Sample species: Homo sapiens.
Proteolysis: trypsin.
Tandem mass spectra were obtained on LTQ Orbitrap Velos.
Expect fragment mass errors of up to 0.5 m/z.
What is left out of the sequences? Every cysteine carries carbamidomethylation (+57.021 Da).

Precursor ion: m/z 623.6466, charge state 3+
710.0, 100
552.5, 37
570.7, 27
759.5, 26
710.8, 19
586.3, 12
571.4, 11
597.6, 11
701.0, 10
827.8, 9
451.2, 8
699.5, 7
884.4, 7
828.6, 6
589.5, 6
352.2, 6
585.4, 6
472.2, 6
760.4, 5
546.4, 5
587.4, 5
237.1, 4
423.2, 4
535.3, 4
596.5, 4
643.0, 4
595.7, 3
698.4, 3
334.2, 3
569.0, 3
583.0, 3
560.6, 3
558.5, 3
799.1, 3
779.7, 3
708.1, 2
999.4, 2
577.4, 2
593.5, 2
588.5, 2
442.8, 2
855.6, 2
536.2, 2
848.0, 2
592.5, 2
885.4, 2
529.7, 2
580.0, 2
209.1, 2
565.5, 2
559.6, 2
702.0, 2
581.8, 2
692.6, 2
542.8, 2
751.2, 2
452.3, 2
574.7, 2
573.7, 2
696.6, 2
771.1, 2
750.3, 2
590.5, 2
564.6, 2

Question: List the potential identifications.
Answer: LTHVPQGHDGELLCHR [0.99]

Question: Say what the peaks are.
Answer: b3-H2O 334.2; b3 352.2; b4 451.2; b4 iso1 452.3; y3 472.2; y14+++ 552.5; y9++ 569.0; y4 585.4; b11++ 586.3; y10++ 597.6; b12++ 643.0; y5 698.4; b13++ 699.5; y12-H2O++ 701.0; y12++ 710.0; y13++ 759.5; y14++ 827.8; b15++ 848.0; y7 884.4; y7 iso1 885.4; y8 999.4

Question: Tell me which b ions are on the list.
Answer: b3, b4, b11, b12, b13 and b15.

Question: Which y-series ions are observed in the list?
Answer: y3, y4, y5, y7, y8, y9, y10, y12, y13 and y14.